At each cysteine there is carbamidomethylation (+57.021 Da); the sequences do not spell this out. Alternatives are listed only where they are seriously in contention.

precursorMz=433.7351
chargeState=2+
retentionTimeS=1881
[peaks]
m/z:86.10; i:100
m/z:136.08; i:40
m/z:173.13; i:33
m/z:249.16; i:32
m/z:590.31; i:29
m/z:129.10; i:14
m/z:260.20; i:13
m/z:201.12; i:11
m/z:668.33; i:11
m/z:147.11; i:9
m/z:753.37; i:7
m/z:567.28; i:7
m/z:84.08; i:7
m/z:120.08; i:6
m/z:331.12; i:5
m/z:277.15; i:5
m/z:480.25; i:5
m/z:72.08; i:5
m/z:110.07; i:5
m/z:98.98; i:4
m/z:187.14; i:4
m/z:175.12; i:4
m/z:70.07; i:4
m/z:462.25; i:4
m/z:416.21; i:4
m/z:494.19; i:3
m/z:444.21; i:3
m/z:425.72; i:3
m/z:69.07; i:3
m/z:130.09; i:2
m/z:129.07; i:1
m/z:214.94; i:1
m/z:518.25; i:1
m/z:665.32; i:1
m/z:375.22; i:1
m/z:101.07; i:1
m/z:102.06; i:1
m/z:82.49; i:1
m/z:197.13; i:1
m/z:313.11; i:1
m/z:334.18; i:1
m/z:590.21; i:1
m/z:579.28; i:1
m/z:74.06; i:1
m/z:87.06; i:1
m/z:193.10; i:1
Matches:
  IYGASDLK - 0.99
Elemental formula: C39H63N9O13
Monoisotopic mass: 865.4545 Da
Precursor mass error: +1.3 ppm
Matched intensity: 68%
Observed mass: 865.456 Da
Order taken from the database: none
Peak identities:
| m/z | ion |
|---|---|
| 147.11 | y1 |
| 260.20 | y2 |
| 375.22 | y3 |
| 462.25 | y4 |
| 590.31 | y6 |
| 753.37 | y7 |
| 277.15 | b2 |
| 334.18 | b3 |
| 129.10 | y1-18 |
| 130.09 | y1-17 |
| 249.16 | a2 |
| 101.07 | internal GA-28 |
| 129.07 | internal GA |
| 331.12 | internal GASD |
| 84.08 | imm(K-17) |
| 86.10 | imm(L/I) |
| 136.08 | imm(Y) |

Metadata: Biological source: Nasonia vitripennis. Digestion of the proteins employed trypsin. Mass spectrometer: Q Exactive HF.